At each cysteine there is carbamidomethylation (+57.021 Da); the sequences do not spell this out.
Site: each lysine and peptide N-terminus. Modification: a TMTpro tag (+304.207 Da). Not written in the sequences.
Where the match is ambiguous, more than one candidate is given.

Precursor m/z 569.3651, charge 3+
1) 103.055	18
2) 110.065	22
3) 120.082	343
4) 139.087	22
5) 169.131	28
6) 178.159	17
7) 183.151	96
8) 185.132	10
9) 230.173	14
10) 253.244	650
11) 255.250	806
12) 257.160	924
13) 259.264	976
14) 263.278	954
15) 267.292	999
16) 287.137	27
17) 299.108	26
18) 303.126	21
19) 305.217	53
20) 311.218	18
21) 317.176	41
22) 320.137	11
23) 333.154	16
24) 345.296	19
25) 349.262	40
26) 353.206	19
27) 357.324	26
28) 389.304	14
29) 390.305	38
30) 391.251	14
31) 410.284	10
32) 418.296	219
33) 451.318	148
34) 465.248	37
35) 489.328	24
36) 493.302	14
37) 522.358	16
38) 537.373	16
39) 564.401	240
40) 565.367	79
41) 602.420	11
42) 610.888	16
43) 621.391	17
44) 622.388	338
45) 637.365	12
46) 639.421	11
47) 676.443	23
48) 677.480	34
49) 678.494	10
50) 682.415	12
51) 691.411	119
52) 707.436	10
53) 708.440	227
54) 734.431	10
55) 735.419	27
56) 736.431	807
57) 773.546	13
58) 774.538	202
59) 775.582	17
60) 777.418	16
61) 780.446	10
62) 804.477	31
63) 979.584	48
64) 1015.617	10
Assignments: b4 (736.431), Imm-F (120.082), b3 (622.388), y2 (564.401), b1 (418.296), y4 (774.538), y1 (451.318), b2 (565.367), a1 (390.305), y3 (677.480), a2 (537.373)
Best hit: LFGNPVPILK (confident)
Chemical formula: C70[13C]14H138N14[15N]4O18
Theoretical neutral mass: 1705.0788 Da
Bonds covered: 8 of 9
Stretches of unproven order: P5-V6

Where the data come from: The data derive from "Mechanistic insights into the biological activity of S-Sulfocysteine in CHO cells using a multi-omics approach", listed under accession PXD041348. Organism of origin: Cricetulus griseus. The enzyme used for digestion was trypsin. For these measurements the instrument was timsTOF Pro.